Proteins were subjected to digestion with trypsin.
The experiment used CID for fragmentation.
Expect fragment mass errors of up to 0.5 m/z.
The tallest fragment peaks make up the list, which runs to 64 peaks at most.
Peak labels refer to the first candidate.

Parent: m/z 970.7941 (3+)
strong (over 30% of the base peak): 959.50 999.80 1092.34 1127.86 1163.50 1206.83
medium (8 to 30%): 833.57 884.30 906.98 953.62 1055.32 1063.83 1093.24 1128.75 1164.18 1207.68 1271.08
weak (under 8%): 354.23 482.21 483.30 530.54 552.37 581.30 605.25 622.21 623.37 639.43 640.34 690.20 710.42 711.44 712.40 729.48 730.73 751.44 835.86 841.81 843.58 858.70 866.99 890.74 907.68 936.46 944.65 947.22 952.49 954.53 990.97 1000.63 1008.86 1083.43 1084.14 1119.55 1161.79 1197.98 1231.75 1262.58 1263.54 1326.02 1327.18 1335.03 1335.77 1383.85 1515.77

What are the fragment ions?
y6 = 729.48, y7 = 843.58, y8 = 944.65, y11 = 1231.75, y15(2+) = 833.57, y16(2+) = 906.98, y18(2+) = 999.80, y19(2+) = 1063.83, y20(2+) = 1092.34, y21(2+) = 1127.86, y22(2+) = 1163.50, y23(2+) = 1206.83, y24(2+) = 1271.08, y25-18(3+) = 884.30, b3-17 = 354.23, b4-17 = 482.21, b7-18 = 710.42, b10-18 = 952.49, y19-17(2+) or y9-18 = 1055.32

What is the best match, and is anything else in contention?
QNQQSAAGQGQFGTEFASETNAQQVRK [0.99]

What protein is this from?
Small, acid-soluble spore protein gamma-type (sspE, P07784), residues 18 to 44.

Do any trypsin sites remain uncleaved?
No cut occurred after R26, so the count is 1.

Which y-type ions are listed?
y6, y7, y8, y11, y15, y16, y18, y19, y20, y21, y22, y23 and y24.

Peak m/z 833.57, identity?
m/z 833.57 = y15(2+); the last 15 residues (GTEFASETNAQQVRK), charge 2+.